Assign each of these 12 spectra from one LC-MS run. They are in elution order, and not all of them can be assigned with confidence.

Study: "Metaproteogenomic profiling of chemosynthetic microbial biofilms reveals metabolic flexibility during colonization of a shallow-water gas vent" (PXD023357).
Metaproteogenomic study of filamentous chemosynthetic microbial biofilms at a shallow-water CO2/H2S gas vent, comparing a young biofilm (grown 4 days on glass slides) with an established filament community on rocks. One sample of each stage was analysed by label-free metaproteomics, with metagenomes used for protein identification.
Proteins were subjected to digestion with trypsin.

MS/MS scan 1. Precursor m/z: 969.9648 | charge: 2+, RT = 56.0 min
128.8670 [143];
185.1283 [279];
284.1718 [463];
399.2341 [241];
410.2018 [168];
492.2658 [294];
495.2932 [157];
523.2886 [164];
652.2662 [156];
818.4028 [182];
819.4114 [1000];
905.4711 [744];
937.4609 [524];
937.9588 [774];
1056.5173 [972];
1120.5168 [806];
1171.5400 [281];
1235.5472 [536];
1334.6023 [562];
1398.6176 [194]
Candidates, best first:
  LAGQGLYDGPM[Oxidation]PTEAHHK selected as M+1, fairly high, 90%
PTMs: oxidation on M11; Chemical formula: C84H128N24O27S
What each peak is: 284.17 y2; 492.27 y4; 819.41 y7; 1120.52 y10; 1235.55 y11; 1398.62 y12; 185.13 b2; 818.40 b8; 1056.52 y10-CH4SO; 410.20 b5-NH3; 523.29 b6-NH3; 937.46 p-CH4SO(2+); 937.96 p-CH4SO(2+) M+1

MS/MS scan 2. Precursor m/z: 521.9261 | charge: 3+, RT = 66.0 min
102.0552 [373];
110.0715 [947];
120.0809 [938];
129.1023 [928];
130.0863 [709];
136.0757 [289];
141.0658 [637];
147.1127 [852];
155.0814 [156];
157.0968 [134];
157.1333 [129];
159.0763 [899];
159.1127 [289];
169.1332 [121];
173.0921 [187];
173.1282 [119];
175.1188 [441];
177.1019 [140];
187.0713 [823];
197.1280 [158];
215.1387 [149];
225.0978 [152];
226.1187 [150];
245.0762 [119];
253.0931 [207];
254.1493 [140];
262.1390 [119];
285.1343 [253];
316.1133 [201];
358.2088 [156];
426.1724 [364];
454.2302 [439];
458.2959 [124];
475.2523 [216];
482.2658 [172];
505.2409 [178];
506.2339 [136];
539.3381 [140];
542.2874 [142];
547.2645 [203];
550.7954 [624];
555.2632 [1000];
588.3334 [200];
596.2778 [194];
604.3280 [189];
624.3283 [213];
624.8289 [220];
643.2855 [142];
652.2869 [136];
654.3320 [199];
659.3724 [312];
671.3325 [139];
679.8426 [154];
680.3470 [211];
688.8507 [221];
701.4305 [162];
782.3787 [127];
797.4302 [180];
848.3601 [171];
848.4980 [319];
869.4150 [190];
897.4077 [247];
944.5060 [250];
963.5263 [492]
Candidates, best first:
  GEEFHDFSRPTIK selected as M+1, high, 99%
PTMs: none; Chemical formula: C70H103N19O22
What each peak is: 147.11 y1; 458.30 y4; 701.43 y6; 848.50 y7; 963.53 y8; 482.27 y8(2+); 550.80 y9(2+); 624.33 y10(2+); 688.85 y11(2+); 187.07 b2; 316.11 b3; 652.29 b11(2+); 129.10 y1-H2O; 130.09 y1-NH3; 542.29 y9-NH3(2+); 679.84 y11-H2O(2+); 643.29 b11-H2O(2+); 159.08 a2; 197.13 int(TI-H2O); 215.14 int(TI); 225.10 int(HD-CO); 253.09 int(HD); 285.13 int(FH); 506.23 int(DFSR); 102.06 imm(E); 110.07 imm(H); 120.08 imm(F); 624.83 y10(2+) M+1; 680.35 y11-H2O(2+) M+1

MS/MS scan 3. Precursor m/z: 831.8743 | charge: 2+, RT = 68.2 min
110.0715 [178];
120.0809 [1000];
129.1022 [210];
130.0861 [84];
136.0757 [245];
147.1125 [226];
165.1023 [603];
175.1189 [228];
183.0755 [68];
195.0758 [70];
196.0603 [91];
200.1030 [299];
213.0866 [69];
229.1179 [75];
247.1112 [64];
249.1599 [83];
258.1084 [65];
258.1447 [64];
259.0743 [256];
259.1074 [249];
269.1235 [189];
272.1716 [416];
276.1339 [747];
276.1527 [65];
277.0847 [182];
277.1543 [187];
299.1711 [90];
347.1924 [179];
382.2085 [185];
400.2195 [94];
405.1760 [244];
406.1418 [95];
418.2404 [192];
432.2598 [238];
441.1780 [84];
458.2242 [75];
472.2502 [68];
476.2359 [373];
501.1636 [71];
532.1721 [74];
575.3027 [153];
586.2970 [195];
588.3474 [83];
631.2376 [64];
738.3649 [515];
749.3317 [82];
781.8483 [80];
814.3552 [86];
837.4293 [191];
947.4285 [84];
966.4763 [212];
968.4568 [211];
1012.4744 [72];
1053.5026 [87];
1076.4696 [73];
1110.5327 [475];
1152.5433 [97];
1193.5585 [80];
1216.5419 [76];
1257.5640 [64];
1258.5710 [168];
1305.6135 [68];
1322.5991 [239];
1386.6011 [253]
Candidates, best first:
  FQEM[Oxidation]GSEVYVEAEK selected as M+1, high, 99%
PTMs: oxidation on M4; Chemical formula: C72H108N16O27S
What each peak is: 147.11 y1; 276.15 y2; 347.19 y3; 476.24 y4; 575.30 y5; 738.36 y6; 837.43 y7; 966.48 y8; 1053.50 y9; 1110.53 y10; 1257.56 y11; 276.13 b2; 405.18 b3; 129.10 y1-H2O; 130.09 y1-NH3; 258.14 y2-H2O; 458.22 y4-H2O; 1193.56 y11-CH4SO; 259.11 b2-NH3; 229.12 int(EV); 258.11 int(QE); 259.07 int(EM[Oxidation]-H2O); 277.08 int(EM[Oxidation]); 120.08 imm(F); 136.08 imm(Y); 1258.57 y11 M+1

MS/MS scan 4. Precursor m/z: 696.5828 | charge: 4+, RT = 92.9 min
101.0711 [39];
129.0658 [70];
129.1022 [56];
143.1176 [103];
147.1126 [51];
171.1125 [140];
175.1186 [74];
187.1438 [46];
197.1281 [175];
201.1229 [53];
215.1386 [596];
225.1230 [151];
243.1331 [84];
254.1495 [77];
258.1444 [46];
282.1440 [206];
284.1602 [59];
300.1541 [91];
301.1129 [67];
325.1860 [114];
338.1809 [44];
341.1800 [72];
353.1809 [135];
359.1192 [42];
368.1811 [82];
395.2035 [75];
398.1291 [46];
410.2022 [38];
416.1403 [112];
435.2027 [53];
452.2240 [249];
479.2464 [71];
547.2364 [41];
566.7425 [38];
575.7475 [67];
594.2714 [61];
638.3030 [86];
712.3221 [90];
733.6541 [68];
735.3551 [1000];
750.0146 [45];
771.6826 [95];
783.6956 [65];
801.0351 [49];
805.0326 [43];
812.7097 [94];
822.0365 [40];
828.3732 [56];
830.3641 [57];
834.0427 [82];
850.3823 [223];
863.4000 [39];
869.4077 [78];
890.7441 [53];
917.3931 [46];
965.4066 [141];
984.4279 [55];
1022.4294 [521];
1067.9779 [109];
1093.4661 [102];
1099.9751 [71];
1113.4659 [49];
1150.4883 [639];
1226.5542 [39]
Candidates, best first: unknown

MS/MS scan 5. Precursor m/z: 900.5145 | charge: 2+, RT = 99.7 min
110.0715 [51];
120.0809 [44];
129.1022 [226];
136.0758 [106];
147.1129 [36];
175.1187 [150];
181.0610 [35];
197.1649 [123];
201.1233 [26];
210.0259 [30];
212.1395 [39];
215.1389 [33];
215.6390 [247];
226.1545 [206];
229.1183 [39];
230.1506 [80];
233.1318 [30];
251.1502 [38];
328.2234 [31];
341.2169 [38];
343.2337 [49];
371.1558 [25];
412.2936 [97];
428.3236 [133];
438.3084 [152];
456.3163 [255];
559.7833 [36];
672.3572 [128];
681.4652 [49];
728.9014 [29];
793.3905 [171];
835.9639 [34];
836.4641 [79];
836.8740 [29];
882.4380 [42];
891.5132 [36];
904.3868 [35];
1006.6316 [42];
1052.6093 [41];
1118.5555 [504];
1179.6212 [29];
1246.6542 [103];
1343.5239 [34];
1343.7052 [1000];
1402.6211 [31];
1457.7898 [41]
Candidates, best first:
  KTLLPKPIDQFASANR selected as M+1, high, 99%
PTMs: none; Chemical formula: C81H135N23O23
What each peak is: 175.12 y1; 793.39 y7; 1118.56 y10; 559.78 y10(2+); 1246.65 y11; 1343.71 y12; 672.36 y12(2+); 728.90 y13(2+); 835.96 y15(2+); 230.15 b2; 343.23 b3; 456.32 b4; 681.47 b6; 1006.63 b9; 212.14 b2-H2O; 438.31 b4-H2O; 428.32 a4; 201.12 int(ID-CO); 215.14 int(TL); 226.15 int(PK); 229.12 int(ID); 328.22 int(TLL); 120.08 imm(F); 836.46 y15(2+) M+1

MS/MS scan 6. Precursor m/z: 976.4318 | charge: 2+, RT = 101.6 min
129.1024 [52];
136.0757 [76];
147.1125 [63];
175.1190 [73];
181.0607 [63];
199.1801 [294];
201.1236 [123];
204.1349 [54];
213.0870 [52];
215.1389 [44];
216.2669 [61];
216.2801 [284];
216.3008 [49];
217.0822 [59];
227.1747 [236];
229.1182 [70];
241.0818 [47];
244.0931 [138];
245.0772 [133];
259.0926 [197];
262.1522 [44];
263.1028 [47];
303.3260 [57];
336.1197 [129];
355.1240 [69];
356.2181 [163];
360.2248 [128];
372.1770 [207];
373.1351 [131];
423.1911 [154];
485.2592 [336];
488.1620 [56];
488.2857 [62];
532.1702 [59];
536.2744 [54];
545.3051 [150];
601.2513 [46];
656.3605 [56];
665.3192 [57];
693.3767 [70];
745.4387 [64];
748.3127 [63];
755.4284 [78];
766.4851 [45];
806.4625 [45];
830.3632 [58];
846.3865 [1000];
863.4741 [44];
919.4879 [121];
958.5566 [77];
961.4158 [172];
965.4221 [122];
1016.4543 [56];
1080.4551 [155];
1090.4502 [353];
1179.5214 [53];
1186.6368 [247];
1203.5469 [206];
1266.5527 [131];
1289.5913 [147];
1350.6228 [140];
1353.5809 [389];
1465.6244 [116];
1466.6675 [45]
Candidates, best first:
  IDEQDFIEDPNGMNASR selected as M+1, high, 99%
PTMs: none; Chemical formula: C80H123N23O32S
What each peak is: 175.12 y1; 262.15 y2; 846.39 y8; 961.42 y9; 1090.45 y10; 1203.55 y11; 1350.62 y12; 1465.62 y13; 229.12 b2; 601.25 b5; 748.31 b6; 201.12 a2; 355.12 int(DEQ-H2O); 373.14 int(DEQ); 488.16 int(DEQD)

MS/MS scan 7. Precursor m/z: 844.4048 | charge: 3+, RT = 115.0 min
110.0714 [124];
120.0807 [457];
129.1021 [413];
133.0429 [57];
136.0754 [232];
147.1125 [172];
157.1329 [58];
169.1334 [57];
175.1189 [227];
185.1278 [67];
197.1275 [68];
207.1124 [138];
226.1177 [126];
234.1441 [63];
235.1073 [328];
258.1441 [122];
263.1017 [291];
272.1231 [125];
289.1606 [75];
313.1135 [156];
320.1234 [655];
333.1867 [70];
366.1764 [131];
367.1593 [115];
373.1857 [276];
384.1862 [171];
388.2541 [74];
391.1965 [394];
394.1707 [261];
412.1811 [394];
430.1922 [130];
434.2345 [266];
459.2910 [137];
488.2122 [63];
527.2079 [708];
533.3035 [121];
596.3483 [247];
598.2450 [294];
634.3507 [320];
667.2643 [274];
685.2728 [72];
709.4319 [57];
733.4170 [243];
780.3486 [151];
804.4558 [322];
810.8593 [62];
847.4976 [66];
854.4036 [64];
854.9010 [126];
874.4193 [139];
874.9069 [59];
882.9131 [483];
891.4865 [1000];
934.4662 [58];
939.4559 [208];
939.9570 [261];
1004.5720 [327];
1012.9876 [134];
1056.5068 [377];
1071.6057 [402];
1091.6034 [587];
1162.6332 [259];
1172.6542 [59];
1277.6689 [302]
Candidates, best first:
  FDGVSFLGGC[Carbamidomethyl]C[Carbamidomethyl]GTTPQHIHALQK selected as M+1, high, 99%
PTMs: carbamidomethylation on C10 and carbamidomethylation on C11; Chemical formula: C110H168N32O33S2
What each peak is: 147.11 y1; 388.25 y3; 459.29 y4; 596.35 y5; 709.43 y6; 1071.61 y9; 1172.65 y10; 854.40 y15(2+); 882.91 y16(2+); 939.46 y17(2+); 1012.99 y18(2+); 1056.51 y19(2+); 263.10 b2; 320.12 b3; 129.10 y1-H2O; 258.14 y2-NH3; 488.21 b5-H2O; 235.11 a2; 272.12 int(DGV); 391.20 int(GVSF); 110.07 imm(H); 120.08 imm(F); 133.04 imm(C(cam)); 854.90 y15(2+) M+1; 939.96 y17(2+) M+1

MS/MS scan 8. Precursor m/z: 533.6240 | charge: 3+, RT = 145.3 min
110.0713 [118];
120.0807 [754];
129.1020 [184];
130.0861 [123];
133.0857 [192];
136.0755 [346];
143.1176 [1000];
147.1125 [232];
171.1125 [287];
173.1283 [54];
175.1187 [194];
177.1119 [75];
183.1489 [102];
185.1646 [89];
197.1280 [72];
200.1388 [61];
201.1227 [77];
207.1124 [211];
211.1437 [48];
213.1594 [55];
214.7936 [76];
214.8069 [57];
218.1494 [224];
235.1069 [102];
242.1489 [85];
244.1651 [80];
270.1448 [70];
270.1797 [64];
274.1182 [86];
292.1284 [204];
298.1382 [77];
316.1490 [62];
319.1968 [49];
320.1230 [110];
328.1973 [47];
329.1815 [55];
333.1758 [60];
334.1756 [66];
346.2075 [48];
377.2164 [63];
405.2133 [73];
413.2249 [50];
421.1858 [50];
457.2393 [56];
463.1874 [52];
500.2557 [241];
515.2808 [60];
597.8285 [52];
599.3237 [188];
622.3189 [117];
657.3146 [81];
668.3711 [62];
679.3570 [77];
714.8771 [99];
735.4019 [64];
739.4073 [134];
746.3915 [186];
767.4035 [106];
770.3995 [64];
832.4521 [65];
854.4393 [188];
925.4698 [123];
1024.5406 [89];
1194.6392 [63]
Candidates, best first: unassigned

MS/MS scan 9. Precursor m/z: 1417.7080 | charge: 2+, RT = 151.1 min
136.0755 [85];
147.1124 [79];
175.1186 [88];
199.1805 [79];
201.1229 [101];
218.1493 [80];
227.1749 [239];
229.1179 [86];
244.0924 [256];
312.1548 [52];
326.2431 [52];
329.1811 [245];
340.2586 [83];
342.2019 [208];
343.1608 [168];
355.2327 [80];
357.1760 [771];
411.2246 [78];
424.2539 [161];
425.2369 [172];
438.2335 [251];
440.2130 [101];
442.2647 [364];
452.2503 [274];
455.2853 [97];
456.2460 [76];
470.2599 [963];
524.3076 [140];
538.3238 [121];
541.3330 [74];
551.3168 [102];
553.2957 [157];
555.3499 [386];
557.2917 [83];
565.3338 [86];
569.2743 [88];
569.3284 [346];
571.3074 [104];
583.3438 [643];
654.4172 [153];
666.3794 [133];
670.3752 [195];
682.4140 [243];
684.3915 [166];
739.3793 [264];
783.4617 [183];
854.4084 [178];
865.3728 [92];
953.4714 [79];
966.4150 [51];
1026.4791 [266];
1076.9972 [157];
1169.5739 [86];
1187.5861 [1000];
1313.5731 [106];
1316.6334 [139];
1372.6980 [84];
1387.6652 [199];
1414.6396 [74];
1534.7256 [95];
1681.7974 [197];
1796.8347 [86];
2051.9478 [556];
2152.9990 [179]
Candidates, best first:
  GADVLLITPSADFFAEPHVDGLMGYAK, high, 99%
PTMs: none; Chemical formula: C130H196N30O39S; Precursor error: +0.6 ppm
What each peak is: 147.11 y1; 218.15 y2; 438.23 y4; 569.27 y5; 739.38 y7; 854.41 y8; 953.47 y9; 1187.59 y11; 1316.63 y12; 1387.67 y13; 1534.73 y14; 1681.80 y15; 1796.83 y16; 2051.95 y19; 1026.48 y19(2+); 2153.00 y20; 1077.00 y20(2+); 244.09 b3; 343.16 b4; 456.25 b5; 569.33 b6; 682.41 b7; 783.46 b8; 201.12 y2-NH3; 1169.57 y11-H2O; 551.32 b6-H2O; 541.33 a6; 654.42 a7; 199.18 int(LL-CO); 227.17 int(LL); 326.24 int(VLL); 340.26 int(LLI); 357.18 int(TPSA); 136.08 imm(Y)

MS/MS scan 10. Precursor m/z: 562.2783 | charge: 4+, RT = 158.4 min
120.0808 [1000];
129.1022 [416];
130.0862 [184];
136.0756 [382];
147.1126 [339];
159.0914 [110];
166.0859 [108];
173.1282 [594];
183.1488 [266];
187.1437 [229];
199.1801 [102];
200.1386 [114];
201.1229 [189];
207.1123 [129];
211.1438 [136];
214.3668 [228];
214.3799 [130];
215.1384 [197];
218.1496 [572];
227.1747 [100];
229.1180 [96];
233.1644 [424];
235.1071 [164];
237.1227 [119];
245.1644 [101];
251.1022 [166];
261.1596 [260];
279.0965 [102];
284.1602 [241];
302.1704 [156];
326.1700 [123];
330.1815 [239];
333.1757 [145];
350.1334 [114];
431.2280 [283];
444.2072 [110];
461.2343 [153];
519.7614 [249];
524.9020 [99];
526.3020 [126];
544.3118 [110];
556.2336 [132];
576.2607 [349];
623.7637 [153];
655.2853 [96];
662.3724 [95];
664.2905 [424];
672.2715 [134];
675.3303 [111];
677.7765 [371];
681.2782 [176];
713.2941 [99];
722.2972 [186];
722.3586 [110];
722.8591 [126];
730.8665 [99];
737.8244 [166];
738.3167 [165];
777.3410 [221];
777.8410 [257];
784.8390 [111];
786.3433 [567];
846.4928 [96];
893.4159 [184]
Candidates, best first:
  IFSITLPLDLYEQVDQDAK + a calcium ion in place of two protons (+37.947 Da) (site open), fairly high, 90%
What each peak is: 147.11 y1; 218.15 y2; 333.18 y3; 461.23 y4; 576.26 y5; 675.33 y6; 623.76 y10(2+); 681.28 y11(2+); 737.82 y12(2+); 786.34 y13(2+); 893.42 y15(2+); 261.16 b2; 129.10 y1-H2O; 130.09 y1-NH3; 200.14 y2-H2O; 201.12 y2-NH3; 444.21 y4-NH3; 672.27 y11-H2O(2+); 777.34 y13-H2O(2+); 777.84 y13-NH3(2+); 330.18 b3-H2O; 544.31 b5-H2O; 233.16 a2; 183.15 int(LP-CO); 187.14 int(IT-CO); 207.11 int(FS-CO); 211.14 int(LP); 215.14 int(IT); 229.12 int(LD); 235.11 int(FS); 284.16 int(SIT-H2O); 302.17 int(SIT); 326.17 int(PLD); 120.08 imm(F); 136.08 imm(Y)

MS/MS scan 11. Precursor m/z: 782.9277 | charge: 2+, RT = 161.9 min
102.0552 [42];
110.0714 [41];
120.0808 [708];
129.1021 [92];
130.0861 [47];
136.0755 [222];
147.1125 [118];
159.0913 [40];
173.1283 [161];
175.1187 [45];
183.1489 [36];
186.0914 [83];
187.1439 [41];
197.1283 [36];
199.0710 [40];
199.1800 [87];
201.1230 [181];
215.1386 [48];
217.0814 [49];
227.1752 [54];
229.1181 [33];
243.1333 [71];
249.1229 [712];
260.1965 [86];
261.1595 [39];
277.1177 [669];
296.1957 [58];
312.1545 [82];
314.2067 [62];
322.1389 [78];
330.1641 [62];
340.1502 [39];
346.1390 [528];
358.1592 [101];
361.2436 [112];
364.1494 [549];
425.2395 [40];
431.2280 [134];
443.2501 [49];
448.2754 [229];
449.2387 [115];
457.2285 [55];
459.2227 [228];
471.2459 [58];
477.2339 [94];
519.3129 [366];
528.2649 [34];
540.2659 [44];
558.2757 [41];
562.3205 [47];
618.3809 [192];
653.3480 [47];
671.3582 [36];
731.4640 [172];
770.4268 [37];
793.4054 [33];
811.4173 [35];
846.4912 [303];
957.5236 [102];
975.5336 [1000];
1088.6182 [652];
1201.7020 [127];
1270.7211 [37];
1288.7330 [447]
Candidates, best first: no peptide assigned

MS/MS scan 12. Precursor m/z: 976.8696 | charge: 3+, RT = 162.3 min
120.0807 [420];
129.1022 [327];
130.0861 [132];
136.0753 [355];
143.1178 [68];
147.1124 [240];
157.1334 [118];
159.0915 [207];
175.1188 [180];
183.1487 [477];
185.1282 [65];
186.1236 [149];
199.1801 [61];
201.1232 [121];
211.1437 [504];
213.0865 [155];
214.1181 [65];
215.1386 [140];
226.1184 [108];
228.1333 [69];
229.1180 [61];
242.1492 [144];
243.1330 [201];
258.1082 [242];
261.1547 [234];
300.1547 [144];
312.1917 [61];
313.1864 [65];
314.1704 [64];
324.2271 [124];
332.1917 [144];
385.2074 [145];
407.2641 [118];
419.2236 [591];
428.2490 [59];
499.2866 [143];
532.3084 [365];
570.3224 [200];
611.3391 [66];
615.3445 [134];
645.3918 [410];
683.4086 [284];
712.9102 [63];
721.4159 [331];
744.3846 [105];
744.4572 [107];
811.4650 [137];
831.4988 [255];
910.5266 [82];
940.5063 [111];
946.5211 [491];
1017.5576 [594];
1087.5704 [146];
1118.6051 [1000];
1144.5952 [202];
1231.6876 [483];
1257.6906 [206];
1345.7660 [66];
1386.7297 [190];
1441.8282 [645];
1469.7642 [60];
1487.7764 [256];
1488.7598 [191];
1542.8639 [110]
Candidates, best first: unknown